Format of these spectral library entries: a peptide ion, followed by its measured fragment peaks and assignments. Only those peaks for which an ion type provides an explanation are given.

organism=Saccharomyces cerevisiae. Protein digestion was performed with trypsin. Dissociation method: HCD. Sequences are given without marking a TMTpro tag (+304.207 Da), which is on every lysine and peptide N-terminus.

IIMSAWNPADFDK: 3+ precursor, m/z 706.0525
- (120.08, 23%) "immonium F"
- (141.10, 18%) "internal PA-CO"
- (159.09, 85%) "immonium W"
- (169.10, 17%) "internal PA"
- (212.10, 11%) "internal NP"
- (273.13, 12%) "internal WN-CO"
- (284.12, 41%) "internal PAD"
- (301.13, 11%) "internal WN"
- (305.21, 29%) "cleaved tag"
- (390.30, 26%) "a1"
- (418.30, 61%) "b1"
- (451.32, 100%) "y1"
- (489.76, 11%) "y6-H2O++"
- (498.77, 17%) "y6++"
- (531.38, 52%) "b2"
- (546.22, 10%) "internal PADFD"
- (566.35, 41%) "y2"
- (662.42, 55%) "b3"
- (713.42, 29%) "y3"
- (731.45, 33%) "b4-H2O"
- (749.45, 49%) "b4"
- (792.50, 12%) "a5"
- (802.48, 36%) "b5-H2O"
- (820.49, 90%) "b5"
- (828.44, 55%) "y4"
- (978.58, 12%) "a6"
- (996.53, 58%) "y6"
- (1006.57, 11%) "b6"
- (1120.61, 27%) "b7"
Probability: 99%

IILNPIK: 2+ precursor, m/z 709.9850
- (183.15, 2%) "internal PI-CO"
- (211.14, 2%) "internal PI"
- (227.17, 2%) "internal IL"
- (228.13, 3%) "internal LN"
- (305.21, 19%) "cleaved tag"
- (325.19, 3%) "internal LNP"
- (341.22, 2%) "internal ILN"
- (390.30, 34%) "a1"
- (418.30, 77%) "b1"
- (451.32, 53%) "y1"
- (503.39, 6%) "a2"
- (531.38, 58%) "b2"
- (564.40, 7%) "y2"
- (616.47, 4%) "a3"
- (643.45, 2%) "y3-H2O"
- (644.47, 39%) "b3"
- (661.46, 100%) "y3"
- (701.47, 8%) "p-NH3++"
- (730.52, 6%) "a4"
- (758.51, 70%) "b4"
- (775.50, 40%) "y4"
- (827.57, 2%) "a5"
- (855.56, 5%) "b5"
- (888.58, 21%) "y5"
- (940.65, 4%) "a6"
- (951.61, 2%) "b6-NH3"
- (968.65, 13%) "b6"
- (1001.67, 21%) "y6"
Probability: 99%

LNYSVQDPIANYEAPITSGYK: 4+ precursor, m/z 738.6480
- (136.08, 69%) "immonium Y"
- (246.11, 9%) "internal TSG"
- (282.18, 13%) "internal PIA"
- (294.18, 11%) "internal PIT-H2O"
- (305.21, 24%) "cleaved tag"
- (312.19, 10%) "internal PIT"
- (343.16, 9%) "internal VQD"
- (396.22, 9%) "internal PIAN"
- (407.16, 18%) "internal NYE"
- (418.30, 24%) "b1"
- (451.32, 100%) "y1"
- (532.34, 36%) "b2"
- (614.38, 43%) "y2"
- (671.40, 49%) "y3"
- (695.40, 34%) "b3"
- (758.43, 40%) "y4"
- (764.42, 47%) "b4-H2O"
- (782.43, 46%) "b4"
- (853.51, 12%) "a5"
- (859.48, 58%) "y5"
- (863.50, 13%) "b5-H2O"
- (881.50, 61%) "b5"
- (1009.56, 23%) "b6"
- (1069.62, 41%) "y7"
- (1124.59, 69%) "b7"
Probability: 99%

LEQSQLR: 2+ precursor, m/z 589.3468
- (158.09, 27%) "y1-NH3"
- (175.12, 100%) "y1"
- (271.18, 22%) "y2-NH3"
- (288.20, 14%) "y2"
- (305.21, 24%) "cleaved tag"
- (326.15, 8%) "internal QSQ-H2O"
- (329.18, 5%) "internal SQL"
- (344.16, 5%) "internal QSQ"
- (390.30, 12%) "a1"
- (399.24, 5%) "y3-NH3"
- (416.26, 9%) "y3"
- (418.30, 51%) "b1"
- (486.27, 11%) "y4-NH3"
- (503.29, 10%) "y4"
- (519.35, 5%) "a2"
- (547.34, 60%) "b2"
- (580.34, 14%) "p-H2O++"
- (580.83, 9%) "p-NH3++"
- (613.34, 5%) "y5-H2O"
- (614.33, 8%) "y5-NH3"
- (631.35, 83%) "y5"
- (647.41, 7%) "a3"
- (675.40, 45%) "b3"
- (742.38, 6%) "y6-H2O"
- (744.42, 14%) "b4-H2O"
- (760.39, 39%) "y6"
- (762.43, 31%) "b4"
- (862.49, 12%) "a5"
- (872.48, 14%) "b5-H2O"
- (890.49, 62%) "b5"
Probability: 99%